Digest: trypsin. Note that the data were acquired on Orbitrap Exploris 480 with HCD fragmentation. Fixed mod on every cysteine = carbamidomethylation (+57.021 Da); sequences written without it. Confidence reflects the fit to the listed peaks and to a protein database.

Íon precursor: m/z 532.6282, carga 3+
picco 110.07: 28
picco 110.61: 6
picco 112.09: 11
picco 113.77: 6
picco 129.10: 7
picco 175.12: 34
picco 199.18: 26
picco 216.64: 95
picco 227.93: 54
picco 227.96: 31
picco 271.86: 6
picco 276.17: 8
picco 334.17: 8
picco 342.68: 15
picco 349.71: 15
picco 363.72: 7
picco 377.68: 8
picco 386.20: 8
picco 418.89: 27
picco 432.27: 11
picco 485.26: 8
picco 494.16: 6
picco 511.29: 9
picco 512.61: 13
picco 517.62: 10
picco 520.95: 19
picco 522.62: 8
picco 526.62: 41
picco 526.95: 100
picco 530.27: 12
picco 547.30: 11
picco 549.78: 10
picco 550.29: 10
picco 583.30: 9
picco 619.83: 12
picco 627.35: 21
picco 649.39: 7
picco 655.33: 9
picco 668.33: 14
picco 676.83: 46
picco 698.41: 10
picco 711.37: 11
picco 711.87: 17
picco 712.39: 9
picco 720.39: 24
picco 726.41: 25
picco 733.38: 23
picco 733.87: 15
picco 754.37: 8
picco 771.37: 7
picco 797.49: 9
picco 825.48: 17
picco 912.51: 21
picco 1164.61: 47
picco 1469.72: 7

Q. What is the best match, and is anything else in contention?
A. LIDREVVSHDTRR (99%)

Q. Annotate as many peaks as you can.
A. 526.95 -> parent-NH3(3+) | 216.64 -> y3(2+) | 1164.61 -> b10 | 676.83 -> y11-NH3(2+) | 526.62 -> parent-H2O(3+) | 175.12 -> y1 | 110.07 -> immonium H | 418.89 -> y10(3+) | 199.18 -> a2 | 726.41 -> b6 | 733.38 -> y12-NH3(2+) | 912.51 -> b8 | 627.35 -> b5 | 711.87 -> b12(2+) M+1 | 825.48 -> b7 | 342.68 -> y5(2+) | 530.27 -> y4-NH3 | 711.37 -> b12(2+) | 432.27 -> y3 | 112.09 -> immonium R-NH3 | 547.30 -> y4 | 549.78 -> y9(2+) | 797.49 -> a7 | 386.20 -> y6(2+) | 754.37 -> y6-NH3 | 377.68 -> y6-NH3(2+) | 485.26 -> y8(2+) | 334.17 -> y5-NH3(2+) | 771.37 -> y6 | 363.72 -> b6(2+)